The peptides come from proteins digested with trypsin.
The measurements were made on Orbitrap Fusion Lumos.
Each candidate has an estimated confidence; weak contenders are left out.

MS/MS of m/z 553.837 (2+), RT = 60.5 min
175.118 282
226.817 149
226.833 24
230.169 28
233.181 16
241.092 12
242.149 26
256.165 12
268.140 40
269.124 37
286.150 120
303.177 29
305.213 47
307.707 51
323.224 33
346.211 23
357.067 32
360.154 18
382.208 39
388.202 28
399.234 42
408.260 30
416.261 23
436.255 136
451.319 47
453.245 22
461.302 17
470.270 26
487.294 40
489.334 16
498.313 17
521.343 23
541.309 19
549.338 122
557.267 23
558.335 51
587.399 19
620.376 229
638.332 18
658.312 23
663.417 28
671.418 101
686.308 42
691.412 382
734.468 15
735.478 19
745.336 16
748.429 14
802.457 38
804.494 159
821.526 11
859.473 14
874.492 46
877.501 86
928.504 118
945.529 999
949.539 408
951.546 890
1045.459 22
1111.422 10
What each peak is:
  175.118 y1
  303.177 y2
  416.261 y3
  487.294 y4
  558.335 y5
  671.418 y6
  436.255 b1
  549.338 b2
  620.376 b3
  691.412 b4
  804.494 b5
  286.150 y2-NH3
  399.234 y3-NH3
  470.270 y4-NH3
  541.309 y5-NH3
  408.260 a1
  521.343 a2
  663.417 a4
  256.165 int IAA
  305.213 intact tag
Call: (+304.21)-MIAALQR
ID confidence: very strong
Chemical formula: C42[13C]7H88N12[15N]2O12S; Backbone bonds with an ion: 6 of 6; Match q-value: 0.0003; Precursor neutral mass: 1105.659 Da